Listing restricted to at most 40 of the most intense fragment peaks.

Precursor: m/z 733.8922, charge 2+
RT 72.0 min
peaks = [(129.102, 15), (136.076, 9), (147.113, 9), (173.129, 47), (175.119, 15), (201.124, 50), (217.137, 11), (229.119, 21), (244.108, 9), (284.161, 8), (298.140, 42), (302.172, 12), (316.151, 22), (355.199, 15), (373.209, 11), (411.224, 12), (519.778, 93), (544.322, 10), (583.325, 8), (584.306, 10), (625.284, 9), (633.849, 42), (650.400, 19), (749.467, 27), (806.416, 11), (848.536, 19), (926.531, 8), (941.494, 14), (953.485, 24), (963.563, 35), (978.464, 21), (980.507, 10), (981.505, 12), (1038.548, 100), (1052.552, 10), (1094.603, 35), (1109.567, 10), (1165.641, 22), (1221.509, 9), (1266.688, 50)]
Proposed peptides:
* DISLPPETEAPLGK 90%
Elemental formula: C65H107N15O23
Error: +2.3 ppm
Cleavages seen: 5 of 13
Residues the ladder does not order: D1-I2, P6-G13
Ion assignments:
147.113 y1
941.494 y9
1038.548 y10
519.778 y10^2
229.119 b2
316.151 b3
129.102 y1-H2O
298.140 b3-H2O
411.224 b4-H2O
201.124 a2
625.284 int. PPETEA
Apparently also in the isolation window: TVTAMDVVYALKR, charge 2, m/z 733.91; its peaks: y1 175.119, b3 302.172, b4 373.209, y5 650.400, y6 749.467, y7 848.536, y8 963.563, y9 1094.603, y10 1165.641, y11 1266.688

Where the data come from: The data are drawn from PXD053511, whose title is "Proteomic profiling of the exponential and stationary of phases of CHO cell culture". The sample under study is from Cricetulus griseus. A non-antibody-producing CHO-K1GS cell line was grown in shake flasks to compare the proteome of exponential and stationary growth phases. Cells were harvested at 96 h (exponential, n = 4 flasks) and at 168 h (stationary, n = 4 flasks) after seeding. Sample conditions: strain: CHO-K1GS (non-antibody producing); material: cell pellet; medium: CD FortiCHO with 4 mM L-glutamine; treatment: cycloheximide before harvest; dose: 100 µg/ml for 5 min; time: 96 h (exponential phase). Proteolytic enzyme: trypsin. Setup: Orbitrap Eclipse, HCD.